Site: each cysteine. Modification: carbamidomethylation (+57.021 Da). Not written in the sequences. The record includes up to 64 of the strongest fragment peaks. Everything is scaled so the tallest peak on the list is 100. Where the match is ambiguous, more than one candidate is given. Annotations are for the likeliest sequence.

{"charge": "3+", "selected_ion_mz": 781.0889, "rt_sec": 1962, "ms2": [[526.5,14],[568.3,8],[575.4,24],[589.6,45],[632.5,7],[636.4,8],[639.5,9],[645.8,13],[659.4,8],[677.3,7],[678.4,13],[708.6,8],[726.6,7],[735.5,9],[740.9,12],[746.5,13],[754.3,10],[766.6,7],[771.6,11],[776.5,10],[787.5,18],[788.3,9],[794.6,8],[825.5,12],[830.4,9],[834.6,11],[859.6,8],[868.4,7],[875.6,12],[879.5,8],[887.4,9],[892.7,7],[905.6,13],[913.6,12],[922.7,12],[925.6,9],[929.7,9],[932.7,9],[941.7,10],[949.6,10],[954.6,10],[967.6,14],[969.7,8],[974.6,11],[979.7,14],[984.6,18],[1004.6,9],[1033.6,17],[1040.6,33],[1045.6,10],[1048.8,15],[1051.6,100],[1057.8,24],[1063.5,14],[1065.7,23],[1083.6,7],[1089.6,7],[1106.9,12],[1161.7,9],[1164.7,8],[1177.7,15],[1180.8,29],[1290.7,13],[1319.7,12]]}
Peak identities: 1051.6 [y11+] | 589.6 [b11++] | 1040.6 [b10+] | 1057.8 [y21++] | 984.6 [b19++] | 1177.7 [b11+] | 526.5 [y11++] | 979.7 [y19++] | 1290.7 [b12+] | 825.5 [y9+] | 954.6 [y10+] | 639.5 [y7+] | 887.4 [y17++ or b17++] | 925.6 [b9+] | 1164.7 [y12+] | 568.3 [y6+]
Proposed sequence: KVGVLADLEDHIPESVAGHGVAK [0.99]
Modified residues: none; Calculated mass: 2340.2438 Da; Precursor mass error: +0.5 ppm; Bonds covered: 11 of 22; Measured neutral mass: 2340.245 Da; Residues whose order the peaks leave open: K1-V2, G3-V4, L5-E9, S15-V16, G18-H19, G20-K23

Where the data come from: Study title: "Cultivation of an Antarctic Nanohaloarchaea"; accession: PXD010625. Sample details: run type: fraction series; organism: Candidatus Nanohaloarchaeum antarcticus with Halorubrum lacusprofundi (enrichment co-culture); material: cells (whole cell protein extract); extract: SDS-PAGE gel slice, in-gel trypsin digest; fraction: gel slice 52-95 kDa. Digest: trypsin. Data were collected on Orbitrap Fusion Lumos. Fragment m/z values are accurate only to about 0.5.